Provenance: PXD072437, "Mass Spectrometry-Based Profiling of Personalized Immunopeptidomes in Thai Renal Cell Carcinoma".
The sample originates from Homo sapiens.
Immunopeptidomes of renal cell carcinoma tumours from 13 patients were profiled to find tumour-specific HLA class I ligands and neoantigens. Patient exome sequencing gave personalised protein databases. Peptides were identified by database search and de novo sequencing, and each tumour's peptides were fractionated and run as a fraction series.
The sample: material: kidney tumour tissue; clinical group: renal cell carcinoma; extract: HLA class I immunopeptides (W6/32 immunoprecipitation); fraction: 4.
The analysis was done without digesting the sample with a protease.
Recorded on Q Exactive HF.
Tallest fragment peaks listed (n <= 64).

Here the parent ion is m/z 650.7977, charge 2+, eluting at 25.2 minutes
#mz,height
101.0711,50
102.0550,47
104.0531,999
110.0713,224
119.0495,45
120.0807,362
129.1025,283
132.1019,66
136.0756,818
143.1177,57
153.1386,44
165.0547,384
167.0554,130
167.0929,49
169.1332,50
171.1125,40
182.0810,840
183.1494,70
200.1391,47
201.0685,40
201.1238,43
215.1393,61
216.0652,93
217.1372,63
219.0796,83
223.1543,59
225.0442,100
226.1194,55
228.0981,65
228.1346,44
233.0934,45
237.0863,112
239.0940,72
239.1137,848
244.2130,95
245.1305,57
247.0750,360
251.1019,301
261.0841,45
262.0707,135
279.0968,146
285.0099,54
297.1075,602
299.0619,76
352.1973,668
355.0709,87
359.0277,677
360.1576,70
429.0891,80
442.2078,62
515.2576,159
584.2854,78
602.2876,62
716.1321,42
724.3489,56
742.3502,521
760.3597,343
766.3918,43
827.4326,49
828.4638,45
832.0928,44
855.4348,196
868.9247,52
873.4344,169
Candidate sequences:
1. THIYSGTLMDY (prob. 99%)
Formula: C58H85N13O19S
Theoretical neutral mass: 1299.5805 Da
Mass error: +0.2 ppm
Intensity explained: 66%
Species: Homo sapiens
Fragment assignments: 104.05 = imm. M | 110.07 = imm. H | 136.08 = imm. Y | 182.08 = y1+ | 215.14 = int. TL | 217.14 = int. LM-CO | 219.08 = int. MD-CO | 233.09 = int. YS-H2O | 239.11 = b2+ | 245.13 = int. LM | 247.08 = int. MD | 251.10 = int. YS | 279.10 = y2-H2O+ | 297.11 = y2+ | 352.20 = b3+ | 360.16 = int. LMD | 515.26 = b4+ | 584.29 = b5-H2O+ | 602.29 = b5+ | 742.35 = b7-H2O+ | 760.36 = b7+ | 855.43 = b8-H2O+ | 873.43 = b8+